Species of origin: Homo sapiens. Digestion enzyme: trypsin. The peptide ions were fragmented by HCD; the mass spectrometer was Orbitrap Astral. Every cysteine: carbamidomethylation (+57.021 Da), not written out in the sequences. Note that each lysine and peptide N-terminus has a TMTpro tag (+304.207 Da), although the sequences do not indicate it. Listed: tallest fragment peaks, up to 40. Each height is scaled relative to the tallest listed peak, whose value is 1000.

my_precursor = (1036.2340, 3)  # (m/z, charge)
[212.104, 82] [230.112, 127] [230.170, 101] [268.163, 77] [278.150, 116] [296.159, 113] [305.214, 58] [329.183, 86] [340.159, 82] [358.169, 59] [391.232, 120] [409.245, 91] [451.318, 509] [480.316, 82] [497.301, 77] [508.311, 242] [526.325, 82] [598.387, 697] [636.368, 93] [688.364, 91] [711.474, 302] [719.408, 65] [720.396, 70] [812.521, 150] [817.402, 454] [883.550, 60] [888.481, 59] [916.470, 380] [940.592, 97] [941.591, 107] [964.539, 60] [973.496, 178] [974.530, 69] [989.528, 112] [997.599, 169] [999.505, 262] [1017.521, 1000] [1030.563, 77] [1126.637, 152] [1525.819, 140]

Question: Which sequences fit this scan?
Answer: GYYEVTPPTLVQTQVEGGATLFK
Probability: 99%

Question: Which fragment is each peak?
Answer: 451.32 y1; 598.39 y2; 711.47 y3; 812.52 y4; 883.55 y5; 940.59 y6; 997.60 y7; 1126.64 y8; 688.36 b3; 817.40 b4; 916.47 b5; 1017.52 b6; 719.41 y11-NH3(2+); 999.51 b6-H2O; 497.30 a2; 888.48 a5; 989.53 a6; 1030.56 precursor-NH3(3+); 212.10 int QT-H2O; 230.11 int QT; 278.15 int TPP-H2O; 296.16 int TPP; 329.18 int VQT; 340.16 int QTQ-H2O; 358.17 int QTQ; 409.25 int PPTL; 508.31 int PPTLV; 636.37 int PPTLVQ; 305.21 cleaved tag; 941.59 y6 iso1

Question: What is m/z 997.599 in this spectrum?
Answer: m/z 997.599 = y7; the last 7 residues (GGATLFK), charge 1+.

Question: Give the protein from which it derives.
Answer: Asparagine--tRNA ligase, cytoplasmic (NARS1, O43776), residues 264 to 286.

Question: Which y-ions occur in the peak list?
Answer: y1, y2, y3, y4, y5, y6, y7 and y8.